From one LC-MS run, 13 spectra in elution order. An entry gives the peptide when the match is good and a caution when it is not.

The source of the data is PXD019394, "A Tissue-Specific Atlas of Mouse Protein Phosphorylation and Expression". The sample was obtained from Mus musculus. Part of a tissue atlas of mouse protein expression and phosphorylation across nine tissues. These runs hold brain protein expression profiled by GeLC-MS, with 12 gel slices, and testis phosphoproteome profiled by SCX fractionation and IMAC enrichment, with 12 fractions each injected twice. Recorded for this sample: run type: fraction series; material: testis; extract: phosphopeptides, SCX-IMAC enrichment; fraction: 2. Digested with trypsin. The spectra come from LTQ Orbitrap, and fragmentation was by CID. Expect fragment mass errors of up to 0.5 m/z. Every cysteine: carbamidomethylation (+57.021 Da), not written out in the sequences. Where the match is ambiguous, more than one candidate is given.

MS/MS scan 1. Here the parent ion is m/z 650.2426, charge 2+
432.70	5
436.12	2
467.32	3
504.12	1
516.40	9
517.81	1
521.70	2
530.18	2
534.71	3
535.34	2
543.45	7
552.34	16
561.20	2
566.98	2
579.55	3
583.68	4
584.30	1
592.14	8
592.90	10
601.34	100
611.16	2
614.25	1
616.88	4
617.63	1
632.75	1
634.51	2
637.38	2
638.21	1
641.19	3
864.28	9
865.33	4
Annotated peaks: y7 = 864.28, y7(2+) = 432.70, y8(2+) +S[Phospho] = 516.40, y9(2+) +T = 566.98, b3 +S[Phospho]TS[Phospho] = 436.12, y8-H3PO4(2+) = 467.32, p-H3PO4(2+) = 601.34, p-H2O(2+) = 641.19, y7 M+1 = 865.33
Candidate: S[Phospho]TS[Phospho]PS[Phospho]PSRLK
Conf.: uncertain
Other possibilities: S[Phospho]TS[Phospho]PSPS[Phospho]RLK - outside chance
The peaks do not settle the modification site.

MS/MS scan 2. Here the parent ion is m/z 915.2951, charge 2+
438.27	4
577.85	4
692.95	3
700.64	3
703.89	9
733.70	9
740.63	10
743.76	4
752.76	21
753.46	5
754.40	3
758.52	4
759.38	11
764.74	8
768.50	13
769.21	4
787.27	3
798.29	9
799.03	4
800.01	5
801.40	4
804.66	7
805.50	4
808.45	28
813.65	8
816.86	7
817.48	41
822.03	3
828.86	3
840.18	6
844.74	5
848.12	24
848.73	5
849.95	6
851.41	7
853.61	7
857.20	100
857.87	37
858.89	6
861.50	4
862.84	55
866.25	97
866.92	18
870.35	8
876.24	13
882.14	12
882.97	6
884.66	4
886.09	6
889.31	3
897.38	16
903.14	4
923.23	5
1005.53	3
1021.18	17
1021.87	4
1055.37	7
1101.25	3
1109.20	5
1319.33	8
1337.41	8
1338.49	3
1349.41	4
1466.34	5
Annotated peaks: y11(2+) = 752.76, b10 = 1337.41, b11 +E = 1466.34, b11(2+) = 733.70, b12(2+) +E = 798.29, b13(2+) +E = 862.84, y7-H3PO4 = 840.18, y11-H3PO4(2+) = 703.89, b8-H2O = 1021.18, b10-H2O = 1319.33, b13-H3PO4(2+) = 813.65, p-H3PO4(2+) = 866.25, b10 M+1 = 1338.49
Candidate: ASS[Phospho]RRS[Phospho]SFS[Phospho]MEEES
Conf.: outside chance
Other possibilities: ASS[Phospho]RRS[Phospho]S[Phospho]FSMEEES - outside chance; ASS[Phospho]RRSS[Phospho]FS[Phospho]MEEES - outside chance; ASSRRS[Phospho]S[Phospho]FS[Phospho]MEEES - outside chance
The peaks do not settle the modification site.

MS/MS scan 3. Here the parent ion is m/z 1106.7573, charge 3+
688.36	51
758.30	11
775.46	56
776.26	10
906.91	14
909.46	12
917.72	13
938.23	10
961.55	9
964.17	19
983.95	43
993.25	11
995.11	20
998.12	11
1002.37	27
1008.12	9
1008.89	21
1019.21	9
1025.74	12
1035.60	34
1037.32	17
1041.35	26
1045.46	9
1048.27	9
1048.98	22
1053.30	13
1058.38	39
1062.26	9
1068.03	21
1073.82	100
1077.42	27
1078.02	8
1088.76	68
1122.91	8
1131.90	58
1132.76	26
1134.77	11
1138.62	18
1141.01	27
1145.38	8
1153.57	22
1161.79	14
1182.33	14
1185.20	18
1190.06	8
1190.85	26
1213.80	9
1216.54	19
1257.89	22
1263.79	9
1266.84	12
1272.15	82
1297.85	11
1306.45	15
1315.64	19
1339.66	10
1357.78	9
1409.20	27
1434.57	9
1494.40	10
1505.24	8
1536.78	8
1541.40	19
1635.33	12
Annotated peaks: y7 = 688.36, y8 +S = 775.46, y17(2+) = 906.91, y18(2+) +D = 964.17, b8 = 995.11, b13 = 1635.33, b16(2+) +ETE = 998.12, b19(2+) +QSA = 1141.01, b21(2+) +VY = 1272.15, b22(2+) +S = 1315.64, b19-H2O(2+) = 1131.90, p-H3PO4(3+) = 1073.82
Candidate: NNPES[Phospho]DEET[Phospho]NTDEETEQSAVYSPSANTAK as its M+1 isotope
Conf.: outside chance
Other possibilities: NNPES[Phospho]DEETNTDEETEQS[Phospho]AVYSPSANTAK as its M+1 isotope - outside chance; NNPES[Phospho]DEETNT[Phospho]DEETEQSAVYSPSANTAK as its M+1 isotope - outside chance; NNPES[Phospho]DEETNTDEET[Phospho]EQSAVYSPSANTAK as its M+1 isotope - outside chance
The peaks do not settle the modification site.

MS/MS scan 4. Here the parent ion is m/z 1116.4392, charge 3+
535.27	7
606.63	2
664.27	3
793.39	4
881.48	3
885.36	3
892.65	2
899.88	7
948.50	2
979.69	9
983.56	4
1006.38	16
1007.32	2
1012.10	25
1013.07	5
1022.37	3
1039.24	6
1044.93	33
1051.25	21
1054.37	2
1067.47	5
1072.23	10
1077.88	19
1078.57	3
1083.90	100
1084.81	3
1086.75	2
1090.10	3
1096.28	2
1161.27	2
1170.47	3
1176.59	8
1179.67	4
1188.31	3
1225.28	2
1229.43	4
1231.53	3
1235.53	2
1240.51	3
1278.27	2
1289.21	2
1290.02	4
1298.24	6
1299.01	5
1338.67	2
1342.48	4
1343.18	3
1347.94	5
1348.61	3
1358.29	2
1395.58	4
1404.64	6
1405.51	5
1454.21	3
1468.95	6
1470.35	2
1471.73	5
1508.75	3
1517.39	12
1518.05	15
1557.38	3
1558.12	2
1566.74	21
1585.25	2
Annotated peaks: y5 = 535.27, y6 +E = 664.27, y10 = 1188.31, y12 +S[Phospho]D = 1470.35, y15(2+) +GRD = 899.88, y18(2+) +SAS = 1022.37, y23(2+) = 1347.94, y24(2+) +L = 1404.64, y25(2+) +V = 1454.21, y26(2+) +Q = 1518.05, y27(2+) +P = 1566.74, y27(3+) = 1044.93, b8 = 881.48, b10 +QS[Phospho] = 1176.59, b23(2+) = 1342.48, b25(2+) +EE = 1471.73, b10-H3PO4 = 1078.57, b15-H3PO4 = 1508.75, b19-NH3(2+) = 1072.23, b21-H3PO4(2+) = 1179.67, b24-H3PO4(2+) = 1358.29, y19-NH3(2+) or y19-H2O(2+) = 1077.88, p-H3PO4(3+) = 1083.90
Candidate: SQPQVLVEQS[Phospho]QSASGRDS[Phospho]DT[Phospho]DVEEESSGR
Conf.: uncertain
Other possibilities: SQPQVLVEQSQSAS[Phospho]GRDS[Phospho]DT[Phospho]DVEEESSGR - outside chance; SQPQVLVEQSQS[Phospho]ASGRDS[Phospho]DT[Phospho]DVEEESSGR - outside chance
The peaks do not settle the modification site.

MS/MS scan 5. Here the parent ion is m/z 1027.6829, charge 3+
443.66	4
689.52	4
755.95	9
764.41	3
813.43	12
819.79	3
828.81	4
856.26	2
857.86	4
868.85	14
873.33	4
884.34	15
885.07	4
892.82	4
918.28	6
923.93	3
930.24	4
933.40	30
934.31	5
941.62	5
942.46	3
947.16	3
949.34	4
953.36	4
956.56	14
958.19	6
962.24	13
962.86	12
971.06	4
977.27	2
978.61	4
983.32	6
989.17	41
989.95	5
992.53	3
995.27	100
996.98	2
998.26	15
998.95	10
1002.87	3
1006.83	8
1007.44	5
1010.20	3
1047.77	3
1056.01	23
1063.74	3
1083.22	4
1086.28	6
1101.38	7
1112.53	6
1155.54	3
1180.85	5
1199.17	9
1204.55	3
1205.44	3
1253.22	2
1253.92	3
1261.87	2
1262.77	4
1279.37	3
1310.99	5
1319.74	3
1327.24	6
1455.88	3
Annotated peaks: y11(2+) = 755.95, y12(2+) +D = 813.43, y14(2+) +QE = 941.62, y15(2+) +I = 998.26, y16(2+) +D = 1056.01, y19(2+) +S[Phospho]DI = 1253.22, y20(2+) +D = 1310.99, b9 = 971.06, b10 +D = 1086.28, b11 +I = 1199.17, b12 +Q = 1327.24, y7-H3PO4(2+) = 443.66, y13-H3PO4(2+) = 828.81, y14-H3PO4(2+) = 892.82, y15-H3PO4(2+) = 949.34, y15-H2O(2+) = 989.17, y16-H3PO4(2+) = 1006.83, y20-H3PO4(2+) = 1261.87, b11-H3PO4 = 1101.38, p-H3PO4(3+) = 995.27
Candidate: SGSNDDS[Phospho]DIDIQEDDES[Phospho]DS[Phospho]ELEDRR
Conf.: probable
Monoisotopic mass: 3080.0330 Da
Residues whose order the peaks leave open: S1-D5, S7-I9, D15-R25

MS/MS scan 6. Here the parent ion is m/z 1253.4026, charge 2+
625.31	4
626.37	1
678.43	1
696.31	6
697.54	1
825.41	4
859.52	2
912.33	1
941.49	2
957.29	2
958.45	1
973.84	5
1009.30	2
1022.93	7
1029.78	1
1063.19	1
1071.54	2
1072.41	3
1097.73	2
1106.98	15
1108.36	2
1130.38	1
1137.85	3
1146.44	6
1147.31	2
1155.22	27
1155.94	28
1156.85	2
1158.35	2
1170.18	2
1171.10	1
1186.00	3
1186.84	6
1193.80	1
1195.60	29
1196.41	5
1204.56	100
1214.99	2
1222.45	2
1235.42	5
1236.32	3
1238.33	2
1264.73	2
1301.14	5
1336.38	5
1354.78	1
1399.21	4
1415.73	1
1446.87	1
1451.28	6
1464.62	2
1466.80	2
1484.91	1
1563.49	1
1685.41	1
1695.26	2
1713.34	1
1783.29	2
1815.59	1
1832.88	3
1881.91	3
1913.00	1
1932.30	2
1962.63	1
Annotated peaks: y5 = 625.31, y6 +A = 696.31, y7 +E = 825.41, y9 +S[Phospho]D = 1106.98, y10 +D = 1222.45, y11 +N = 1336.38, y12 +D = 1451.28, b9 = 1170.18, b11 +ND = 1399.21, y9-H3PO4 = 1009.30, y17-H3PO4(2+) = 1022.93, b8-H3PO4 = 957.29, b9-H3PO4 = 1072.41, b11-H3PO4 = 1301.14, p-H3PO4(2+) = 1204.56, y5 M+1 = 626.37, b9 M+1 = 1171.10
Candidate: YAEIS[Phospho]S[Phospho]DEDNDS[Phospho]DEAFESSR
Conf.: favoured
Other possibilities: Y[Phospho]AEIS[Phospho]SDEDNDS[Phospho]DEAFESSR - outside chance
The peaks do not settle the modification site.

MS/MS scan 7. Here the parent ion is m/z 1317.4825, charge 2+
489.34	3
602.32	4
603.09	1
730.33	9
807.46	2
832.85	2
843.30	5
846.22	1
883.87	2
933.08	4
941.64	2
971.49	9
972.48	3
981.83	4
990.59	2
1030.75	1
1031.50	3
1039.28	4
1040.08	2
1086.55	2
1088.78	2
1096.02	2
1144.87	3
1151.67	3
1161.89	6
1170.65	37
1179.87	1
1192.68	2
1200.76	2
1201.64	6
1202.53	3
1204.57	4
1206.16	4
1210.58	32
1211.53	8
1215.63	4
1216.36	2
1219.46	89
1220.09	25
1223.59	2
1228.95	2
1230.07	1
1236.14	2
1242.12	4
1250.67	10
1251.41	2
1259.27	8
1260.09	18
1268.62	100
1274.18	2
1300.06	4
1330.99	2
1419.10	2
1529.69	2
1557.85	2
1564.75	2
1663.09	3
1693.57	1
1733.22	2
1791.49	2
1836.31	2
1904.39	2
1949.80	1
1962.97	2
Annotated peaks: y4 = 489.34, y5 +I = 602.32, y6 +Q = 730.33, y7 +L = 843.30, y8 +K = 971.49, y9 +D = 1086.55, y10 +E = 1215.63, y18(2+) = 1144.87, b14 = 1791.49, y16-H3PO4(2+) = 981.83, y17-H3PO4(2+) = 1039.28, b10-H3PO4 = 1206.16, b14-H3PO4 = 1693.57, p-H3PO4(2+) = 1268.62, y8 M+1 = 972.48
Candidate: SEELDNS[Phospho]S[Phospho]S[Phospho]DDEDKLQIQEGR
Conf.: probable
Monoisotopic mass: 2632.9456 Da
Residues whose order the peaks leave open: S1-E3, L4-D11, Q18-R21

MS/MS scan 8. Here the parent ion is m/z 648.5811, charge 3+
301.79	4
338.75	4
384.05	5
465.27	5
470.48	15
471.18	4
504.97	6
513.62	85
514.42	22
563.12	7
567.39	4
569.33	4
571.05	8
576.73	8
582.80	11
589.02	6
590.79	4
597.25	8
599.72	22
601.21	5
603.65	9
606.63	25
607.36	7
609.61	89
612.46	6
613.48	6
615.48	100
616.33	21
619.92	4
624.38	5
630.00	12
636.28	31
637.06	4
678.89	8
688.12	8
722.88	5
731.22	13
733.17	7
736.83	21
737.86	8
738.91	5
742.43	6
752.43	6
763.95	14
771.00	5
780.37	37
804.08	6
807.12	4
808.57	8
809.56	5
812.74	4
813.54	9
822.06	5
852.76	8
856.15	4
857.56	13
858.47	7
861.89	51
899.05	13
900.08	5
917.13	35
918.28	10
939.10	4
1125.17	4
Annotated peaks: y5 = 571.05, y10(2+) = 513.62, y11 +V = 1125.17, y11(2+) = 563.12, y12(2+) +S = 606.63, y14(2+) +PY = 736.83, y15(2+) +S = 780.37, y16(2+) +Y = 861.89, b3 +GYY = 384.05, b4 +S = 471.18, b6 +PY = 731.22, b8 +SV = 917.13, y16-H3PO4(2+) = 812.74, y16-H2O(2+) = 852.76, b15-H2O(2+) = 763.95, b16-H3PO4(2+) = 752.43, y13(2+) or b14-H3PO4(2+) = 688.12, p-H3PO4(3+) = 615.48, b8 M+1 = 918.28
Candidate: GYYSPYSVS[Phospho]GSGSTAGS[Phospho]R as its M+1 isotope
Conf.: uncertain
Other possibilities: GYYSPYSVSGS[Phospho]GSTAGS[Phospho]R as its M+1 isotope - outside chance; GYYSPYSVS[Phospho]GSGST[Phospho]AGSR as its M+1 isotope - outside chance; GYYSPYSVSGSGS[Phospho]TAGS[Phospho]R as its M+1 isotope - outside chance
The peaks do not settle the modification site.

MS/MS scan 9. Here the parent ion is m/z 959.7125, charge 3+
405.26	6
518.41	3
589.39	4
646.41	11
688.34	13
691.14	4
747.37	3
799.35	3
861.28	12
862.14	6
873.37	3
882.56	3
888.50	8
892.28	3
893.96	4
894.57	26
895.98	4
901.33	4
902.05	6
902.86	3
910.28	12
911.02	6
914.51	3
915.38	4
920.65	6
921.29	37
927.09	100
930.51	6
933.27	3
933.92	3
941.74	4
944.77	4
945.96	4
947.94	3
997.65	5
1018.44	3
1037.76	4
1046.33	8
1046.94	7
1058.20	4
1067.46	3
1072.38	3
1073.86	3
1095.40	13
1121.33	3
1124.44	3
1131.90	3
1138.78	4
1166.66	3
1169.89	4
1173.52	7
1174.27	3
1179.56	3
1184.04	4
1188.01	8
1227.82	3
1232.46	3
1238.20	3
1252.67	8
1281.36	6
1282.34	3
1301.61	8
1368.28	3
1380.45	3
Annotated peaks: none made
Candidate: no peptide assigned

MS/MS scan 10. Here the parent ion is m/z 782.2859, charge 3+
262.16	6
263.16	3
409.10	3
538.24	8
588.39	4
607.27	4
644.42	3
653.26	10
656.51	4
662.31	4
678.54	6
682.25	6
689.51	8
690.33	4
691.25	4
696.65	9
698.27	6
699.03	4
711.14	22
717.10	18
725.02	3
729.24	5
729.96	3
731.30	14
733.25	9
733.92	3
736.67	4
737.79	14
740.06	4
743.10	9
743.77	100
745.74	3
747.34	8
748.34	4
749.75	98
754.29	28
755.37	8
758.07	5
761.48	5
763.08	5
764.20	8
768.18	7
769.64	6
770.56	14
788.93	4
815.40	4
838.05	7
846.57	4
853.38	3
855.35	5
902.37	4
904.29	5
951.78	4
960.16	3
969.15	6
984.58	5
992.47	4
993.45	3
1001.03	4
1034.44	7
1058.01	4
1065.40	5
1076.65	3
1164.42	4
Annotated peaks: y2 +SR = 262.16, y4 +EF = 538.24, y5 +D = 653.26, y6 +T = 754.29, y8 +S[Phospho]I = 1034.44, y10(2+) +CE = 662.31, y11(2+) +S[Phospho] = 745.74, y13(2+) +QS = 853.38, b15(2+) = 904.29, y9-H3PO4 = 1065.40, y11-H3PO4(2+) = 696.65, b11-H3PO4(2+) = 607.27, b13-H3PO4(2+) = 747.34, p-H3PO4(3+) = 749.75, y6 M+1 = 755.37
Candidate: ASSVS[Phospho]KQSS[Phospho]CES[Phospho]ITDEFSR
Conf.: uncertain
Other possibilities: ASSVS[Phospho]KQS[Phospho]SCES[Phospho]ITDEFSR - outside chance; ASS[Phospho]VSKQSS[Phospho]CES[Phospho]ITDEFSR - outside chance; AS[Phospho]SVSKQSS[Phospho]CES[Phospho]ITDEFSR - outside chance
The peaks do not settle the modification site.

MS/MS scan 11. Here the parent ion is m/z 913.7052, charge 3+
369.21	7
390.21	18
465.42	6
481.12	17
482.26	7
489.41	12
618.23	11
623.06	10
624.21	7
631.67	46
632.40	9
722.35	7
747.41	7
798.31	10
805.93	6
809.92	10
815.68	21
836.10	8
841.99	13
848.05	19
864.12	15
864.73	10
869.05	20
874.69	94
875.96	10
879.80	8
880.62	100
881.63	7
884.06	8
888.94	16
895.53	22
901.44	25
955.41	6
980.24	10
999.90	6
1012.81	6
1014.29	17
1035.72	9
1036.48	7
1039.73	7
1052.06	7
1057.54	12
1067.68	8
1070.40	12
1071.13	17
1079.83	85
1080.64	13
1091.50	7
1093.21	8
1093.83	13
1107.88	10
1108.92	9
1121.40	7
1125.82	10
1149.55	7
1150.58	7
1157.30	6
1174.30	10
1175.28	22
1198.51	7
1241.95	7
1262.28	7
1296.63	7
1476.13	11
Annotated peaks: y3 +NEK = 390.21, y4 +V = 489.41, y5 +E = 618.23, y6 +E = 747.41, y10(2+) = 631.67, y11(2+) +T[Phospho] = 722.35, y18(2+) = 1093.83, b4 = 369.21, b9 = 798.31, b13 = 1296.63, b20(2+) = 1125.82, b21(2+) +V = 1175.28, b13-H3PO4 = 1198.51, b19-H3PO4(2+) = 1012.81, p-H3PO4(3+) = 880.62
Candidate: LAALALASSEN[Deamidated]S[Phospho]ST[Phospho]PEECEEVNEK
Conf.: uncertain
Other possibilities: LAALALASS[Phospho]ENSST[Phospho]PEECEEVNEK as its M+1 isotope - outside chance; LAALALASSENS[Phospho]ST[Phospho]PEECEEVNEK as its M+1 isotope - outside chance; LAALALASSENSS[Phospho]T[Phospho]PEECEEVNEK as its M+1 isotope - outside chance

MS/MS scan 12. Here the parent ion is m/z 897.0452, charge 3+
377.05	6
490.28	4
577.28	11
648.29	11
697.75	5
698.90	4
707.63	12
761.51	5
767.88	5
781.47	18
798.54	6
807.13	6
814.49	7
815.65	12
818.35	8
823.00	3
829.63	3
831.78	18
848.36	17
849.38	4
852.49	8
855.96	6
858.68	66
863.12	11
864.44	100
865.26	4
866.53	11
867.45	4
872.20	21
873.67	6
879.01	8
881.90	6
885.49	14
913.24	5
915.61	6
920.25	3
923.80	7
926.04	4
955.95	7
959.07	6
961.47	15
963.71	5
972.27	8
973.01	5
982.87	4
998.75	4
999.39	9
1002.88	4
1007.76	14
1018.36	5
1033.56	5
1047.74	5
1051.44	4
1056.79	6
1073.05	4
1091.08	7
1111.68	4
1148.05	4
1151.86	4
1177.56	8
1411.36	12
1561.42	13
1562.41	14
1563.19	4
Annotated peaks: y3 +TEK = 377.05, y4 +L = 490.28, y5 +S = 577.28, y6 +A = 648.29, y7 +L = 761.51, y8 +S = 848.36, y9 +L = 961.47, y11 +SE = 1177.56, y18(2+) = 982.87, b20(2+) = 1056.79, b10-H3PO4 = 1018.36, b14-H3PO4(2+) = 707.63, b16-H3PO4(2+) = 815.65, b17-H3PO4(2+) = 872.20, b19-H3PO4(2+) = 972.27, b20-H3PO4(2+) = 1007.76, b21-H3PO4(2+) = 1051.44, p-H3PO4(3+) = 864.44, y8 M+1 = 849.38
Candidate: SSKGS[Phospho]PTGS[Phospho]S[Phospho]PNNASELSLASLTEK
Conf.: uncertain
Other possibilities: SS[Phospho]KGSPTGS[Phospho]S[Phospho]PNNASELSLASLTEK - outside chance; S[Phospho]SKGSPTGS[Phospho]S[Phospho]PNNASELSLASLTEK - outside chance
The peaks do not settle the modification site.

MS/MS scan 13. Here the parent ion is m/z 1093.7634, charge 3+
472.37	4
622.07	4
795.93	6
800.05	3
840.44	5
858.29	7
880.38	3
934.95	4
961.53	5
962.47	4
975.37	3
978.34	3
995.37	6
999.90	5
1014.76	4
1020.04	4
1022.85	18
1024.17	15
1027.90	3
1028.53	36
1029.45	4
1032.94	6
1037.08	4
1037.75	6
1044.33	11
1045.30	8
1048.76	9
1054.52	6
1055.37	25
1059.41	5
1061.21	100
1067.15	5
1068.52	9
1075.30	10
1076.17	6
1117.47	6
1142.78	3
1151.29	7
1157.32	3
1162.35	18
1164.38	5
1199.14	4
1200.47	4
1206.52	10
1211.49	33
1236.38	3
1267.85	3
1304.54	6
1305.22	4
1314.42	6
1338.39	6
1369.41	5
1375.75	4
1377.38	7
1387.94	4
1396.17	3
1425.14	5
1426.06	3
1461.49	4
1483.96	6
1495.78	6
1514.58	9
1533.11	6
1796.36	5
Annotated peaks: y13(2+) = 800.05, y16(2+) +S[Phospho]DS[Phospho] = 1024.17, y22(2+) = 1369.41, b13 = 1514.58, y16-H3PO4(2+) = 975.37, y17-H3PO4(2+) = 1032.94, y18-H3PO4(2+) = 1068.52, y20-H3PO4(2+) = 1206.52, b9-H2O = 1028.53, p-H3PO4(3+) = 1061.21
Candidate: LSLNNDIFEADS[Phospho]DS[Phospho]DQQSDTKEDIS[Phospho]PR
Conf.: outside chance
Other possibilities: LSLNNDIFEADS[Phospho]DSDQQS[Phospho]DTKEDIS[Phospho]PR - outside chance; LSLNNDIFEADS[Phospho]DS[Phospho]DQQS[Phospho]DTKEDISPR - outside chance; LSLNNDIFEADS[Phospho]DS[Phospho]DQQSDT[Phospho]KEDISPR - outside chance
The peaks do not settle the modification site.